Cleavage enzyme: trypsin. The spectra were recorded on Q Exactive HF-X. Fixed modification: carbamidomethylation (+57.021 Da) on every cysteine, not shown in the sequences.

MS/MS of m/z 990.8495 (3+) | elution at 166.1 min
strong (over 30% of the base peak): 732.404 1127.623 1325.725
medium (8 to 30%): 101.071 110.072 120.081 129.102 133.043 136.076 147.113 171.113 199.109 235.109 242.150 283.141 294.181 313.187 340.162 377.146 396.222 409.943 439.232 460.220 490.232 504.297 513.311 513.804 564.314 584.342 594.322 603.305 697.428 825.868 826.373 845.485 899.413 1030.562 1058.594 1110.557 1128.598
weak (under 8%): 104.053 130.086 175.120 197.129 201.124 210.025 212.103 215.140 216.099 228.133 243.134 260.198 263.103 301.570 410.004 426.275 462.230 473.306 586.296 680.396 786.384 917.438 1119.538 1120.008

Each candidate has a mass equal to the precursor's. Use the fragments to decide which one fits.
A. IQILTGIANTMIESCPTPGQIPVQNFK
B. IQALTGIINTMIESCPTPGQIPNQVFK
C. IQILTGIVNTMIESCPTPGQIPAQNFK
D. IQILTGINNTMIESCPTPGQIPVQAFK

Answer: B, IQALTGIINTMIESCPTPGQIPNQVFK. A count of matched b and y ions gives 9 for A, 14 for B, 3 for C and 3 for D.

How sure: secure, 99%
Peak assignments:
101.071 → immonium Q
104.053 → immonium M
120.081 → immonium F
129.102 → y1-H2O
130.086 → y1-NH3
133.043 → immonium C(cam)
147.113 → y1
171.113 → internal GI
197.129 → y3 2+
199.109 → internal PT
212.103 → internal PN
215.140 → internal LT
216.099 → internal NT
228.133 → internal IN
242.150 → b2
243.134 → internal IE
283.141 → internal PGQ
294.181 → y2
313.187 → b3
340.162 → internal PNQ
396.222 → internal PGQI
426.275 → b4
439.232 → internal PNQV
460.220 → internal INTM
564.314 → y10 2+
584.342 → b6
586.296 → internal PNQVF
594.322 → internal PTPGQI
680.396 → b7-NH3
697.428 → b7
732.404 → y6
845.485 → y7
1030.562 → y9
1127.623 → y10
1325.725 → y12